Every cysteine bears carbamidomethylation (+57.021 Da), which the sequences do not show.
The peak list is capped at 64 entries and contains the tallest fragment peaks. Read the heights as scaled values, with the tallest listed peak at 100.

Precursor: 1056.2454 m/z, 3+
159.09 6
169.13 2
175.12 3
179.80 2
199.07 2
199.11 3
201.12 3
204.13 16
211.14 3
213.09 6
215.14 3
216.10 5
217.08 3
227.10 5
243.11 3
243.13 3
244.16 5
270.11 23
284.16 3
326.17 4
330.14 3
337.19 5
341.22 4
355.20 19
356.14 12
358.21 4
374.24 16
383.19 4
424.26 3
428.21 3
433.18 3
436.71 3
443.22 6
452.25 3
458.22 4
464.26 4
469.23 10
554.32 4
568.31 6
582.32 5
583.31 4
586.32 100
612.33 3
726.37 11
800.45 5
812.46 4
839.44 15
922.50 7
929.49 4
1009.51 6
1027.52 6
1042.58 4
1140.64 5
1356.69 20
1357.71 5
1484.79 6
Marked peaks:
| m/z | ion |
|---|---|
| 199.07 | internal TD-H2O |
| 199.11 | internal PE-CO |
| 201.12 | internal IS |
| 204.13 | y2 |
| 211.14 | b2 |
| 213.09 | internal PD |
| 215.14 | internal LT |
| 216.10 | internal SQ |
| 217.08 | internal TD |
| 227.10 | internal PE |
| 243.11 | internal QN |
| 243.13 | internal EI |
| 270.11 | internal PDG |
| 326.17 | internal IPD |
| 330.14 | internal SQN |
| 341.22 | internal NLL |
| 356.14 | internal PEE |
| 374.24 | y4 |
| 383.19 | internal IPDG |
| 443.22 | internal ISQN |
| 469.23 | b4 |
| 568.31 | y6-H2O |
| 582.32 | b5 |
| 586.32 | y6 |
| 726.37 | b7 |
| 800.45 | y8 |
| 839.44 | b8 |
| 922.50 | b9-H2O |
| 929.49 | y9 |
| 1009.51 | b10-H2O |
| 1027.52 | b10 |
| 1042.58 | y10 |
| 1356.69 | b13 |
| 1484.79 | y14 |
Plausible peptides:
1. LPEEISGLTSLTDLVISQNLLETIPDGIGK with an M+1 precursor (prob. 0.90)
Molecular formula: C140H237N33O49; Theoretical neutral mass: 3164.7068 Da; Bond coverage: 14 of 29; Protein match: Leucine-rich repeat-containing protein 1 (LRRC1, Q9BTT6); Protein positions: 235-264

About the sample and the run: The sample material stems from Homo sapiens. The proteins underwent trypsin digestion. MS/MS fragmentation: HCD.